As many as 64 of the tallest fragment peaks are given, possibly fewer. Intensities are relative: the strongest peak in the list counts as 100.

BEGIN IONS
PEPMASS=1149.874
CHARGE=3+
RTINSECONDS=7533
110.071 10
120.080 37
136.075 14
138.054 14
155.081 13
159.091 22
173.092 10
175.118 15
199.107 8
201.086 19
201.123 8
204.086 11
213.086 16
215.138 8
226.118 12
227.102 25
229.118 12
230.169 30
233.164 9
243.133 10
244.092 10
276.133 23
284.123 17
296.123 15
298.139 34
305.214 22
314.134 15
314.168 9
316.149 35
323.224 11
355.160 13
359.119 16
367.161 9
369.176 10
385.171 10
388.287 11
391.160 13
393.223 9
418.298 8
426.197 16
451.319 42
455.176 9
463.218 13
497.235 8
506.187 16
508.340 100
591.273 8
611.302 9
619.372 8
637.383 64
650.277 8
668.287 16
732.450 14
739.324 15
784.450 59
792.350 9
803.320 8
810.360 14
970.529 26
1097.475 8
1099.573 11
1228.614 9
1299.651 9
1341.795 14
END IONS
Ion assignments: y1 +K[TMTpro] 451.319, y2 +G 508.340, y3 +E 637.383, y4 +F 784.450, y5 +W 970.529, y6 +E 1099.573, y7 +E 1228.614, y8 +A 1299.651, b3 +SDL 316.149, b4 +F 463.218, b5 +Q 591.273, b9 1097.475, y3-H2O 619.372, b3-H2O 298.139, b7-H2O 803.320, int GP 155.081, int TA 173.092, int PE-CO 199.107, int EA 201.086, int DL-CO 201.123, int PD 213.086, int LE-CO 215.138, int AGP 226.118, int PE 227.102, int DL 229.118, int LE 243.133, int QD 244.092, int FQ 276.133, int GPE 284.123, int PDT-H2O 296.123, int PDT 314.134, int ALE 314.168, int AGPE 355.160, int QDD 359.119, int PEAA 369.176, int PDTA 385.171, int FQD 391.160, int FQDD 506.187, int PEAALE 611.302, F immonium 120.080, Y immonium 136.075, W immonium 159.091, whole tag 305.214
Call: SDLFQDDLYPDTAGPEAALEAEEWFEGK[TMTpro]
Confidence in the match: very likely, 90%
Modified residues: a TMTpro tag on K28; Molecular formula: C149[13C]7H224N32[15N]2O54; Calculated monoisotopic mass: 3446.6003 Da; Matched intensity: 77%; Cleavages seen: 12 of 27; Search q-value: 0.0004; Source protein: Coronin-1C (Coro1c, Q9WUM4); Residues: 354-381; Species: Mus musculus; Order not shown by the fragments: S1-L3, D6-Y9, P10-E20

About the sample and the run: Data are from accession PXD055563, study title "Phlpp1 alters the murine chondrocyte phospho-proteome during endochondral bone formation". Sample species: Mus musculus. Sample conditions: material: chondrocytes; extract: total protein (unenriched); fraction: 09. Enzymatic digestion was performed using trypsin. Data acquired on Orbitrap Fusion Lumos.